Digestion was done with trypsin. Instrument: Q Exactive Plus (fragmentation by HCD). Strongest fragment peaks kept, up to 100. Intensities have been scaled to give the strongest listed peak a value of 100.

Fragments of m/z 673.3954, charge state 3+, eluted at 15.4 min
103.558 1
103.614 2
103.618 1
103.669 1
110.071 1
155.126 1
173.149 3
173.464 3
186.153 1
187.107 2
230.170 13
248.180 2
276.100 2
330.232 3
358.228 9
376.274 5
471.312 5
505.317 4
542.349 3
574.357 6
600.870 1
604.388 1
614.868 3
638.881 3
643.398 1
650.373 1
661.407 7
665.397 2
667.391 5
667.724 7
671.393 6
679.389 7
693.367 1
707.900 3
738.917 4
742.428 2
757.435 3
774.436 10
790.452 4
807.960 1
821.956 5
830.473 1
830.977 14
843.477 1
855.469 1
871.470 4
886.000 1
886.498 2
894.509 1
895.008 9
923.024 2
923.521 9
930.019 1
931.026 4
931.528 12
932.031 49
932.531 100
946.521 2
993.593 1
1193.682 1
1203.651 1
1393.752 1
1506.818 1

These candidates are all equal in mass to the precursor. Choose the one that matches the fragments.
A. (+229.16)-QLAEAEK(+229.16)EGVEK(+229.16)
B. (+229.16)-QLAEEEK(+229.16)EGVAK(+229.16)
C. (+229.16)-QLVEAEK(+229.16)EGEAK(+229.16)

The peptide is (+229.16)-QLAEAEK(+229.16)EGVEK(+229.16) (A).

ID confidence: near certain
Annotated peaks:
| m/z | ion |
|---|---|
| 230.170 | intact tag |
| 330.232 | a1 |
| 358.228 | b1 |
| 376.274 | y1 |
| 471.312 | b2 |
| 505.317 | y2 |
| 542.349 | b3 |
| 574.357 | y6(2+) |
| 604.388 | y3 |
| 614.868 | b7(2+) |
| 638.881 | y7(2+) |
| 643.398 | y4-H2O |
| 661.407 | y4 |
| 665.397 | y8-H2O(2+) |
| 667.391 | parent-H2O(3+) |
| 667.724 | parent-NH3(3+) |
| 671.393 | b4 |
| 679.389 | b8(2+) |
| 707.900 | b9(2+) |
| 738.917 | y9(2+) |
| 742.428 | b5 |
| 757.435 | b10(2+) |
| 774.436 | y10(2+) |
| 790.452 | y5 |
| 821.956 | b11(2+) |
| 830.977 | y11(2+) |
| 843.477 | a6 |
| 871.470 | b6 |